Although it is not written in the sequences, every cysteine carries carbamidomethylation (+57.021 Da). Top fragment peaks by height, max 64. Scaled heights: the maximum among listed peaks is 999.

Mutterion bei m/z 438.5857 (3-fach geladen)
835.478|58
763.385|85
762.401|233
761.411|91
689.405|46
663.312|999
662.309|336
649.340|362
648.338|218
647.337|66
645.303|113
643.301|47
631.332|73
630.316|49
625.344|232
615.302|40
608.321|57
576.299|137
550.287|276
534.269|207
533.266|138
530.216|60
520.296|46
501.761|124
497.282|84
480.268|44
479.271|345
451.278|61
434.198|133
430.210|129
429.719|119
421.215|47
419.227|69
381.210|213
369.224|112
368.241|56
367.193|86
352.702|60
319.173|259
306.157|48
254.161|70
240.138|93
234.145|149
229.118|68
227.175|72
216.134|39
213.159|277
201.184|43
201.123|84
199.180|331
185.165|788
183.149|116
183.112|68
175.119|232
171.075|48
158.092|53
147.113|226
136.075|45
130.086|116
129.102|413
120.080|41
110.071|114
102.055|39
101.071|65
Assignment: RPPQPIQQPPR 90%
Mods: none | Theoretical neutral mass: 1312.7364 Da | Share of listed intensity explained: 16% | Precursor neutral mass: 1312.735 Da
Fragment ions:
835.478|58 (y7)
763.385|85 (?)
762.401|233 (?)
761.411|91 (?)
689.405|46 (b6)
663.312|999 (?)
662.309|336 (?)
649.340|362 (?)
648.338|218 (?)
647.337|66 (?)
645.303|113 (?)
643.301|47 (?)
631.332|73 (?)
630.316|49 (?)
625.344|232 (y5)
615.302|40 (?)
608.321|57 (y5-17)
576.299|137 (?)
550.287|276 (?)
534.269|207 (?)
533.266|138 (?)
530.216|60 (?)
520.296|46 (?)
501.761|124 (?)
497.282|84 (y4)
480.268|44 (?)
479.271|345 (b4)
451.278|61 (a4)
434.198|133 (?)
430.210|129 (?)
429.719|119 (?)
421.215|47 (?)
419.227|69 (?)
381.210|213 (?)
369.224|112 (y3)
368.241|56 (?)
367.193|86 (?)
352.702|60 (?)
319.173|259 (?)
306.157|48 (?)
254.161|70 (b2)
240.138|93 (b4^2+)
234.145|149 (?)
229.118|68 (?)
227.175|72 (?)
216.134|39 (?)
213.159|277 (?)
201.184|43 (?)
201.123|84 (?)
199.180|331 (?)
185.165|788 (?)
183.149|116 (?)
183.112|68 (?)
175.119|232 (y1)
171.075|48 (?)
158.092|53 (y1-17)
147.113|226 (?)
136.075|45 (?)
130.086|116 (?)
129.102|413 (?)
120.080|41 (?)
110.071|114 (?)
102.055|39 (?)
101.071|65 (Q immonium)

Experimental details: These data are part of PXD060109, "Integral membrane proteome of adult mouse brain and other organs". Origin (species): Mus musculus. Sample details: genotype: wild type; material: spleen; extract: integral membrane fraction (carbonate-extracted); time: adult. Digestion of the proteins employed trypsin.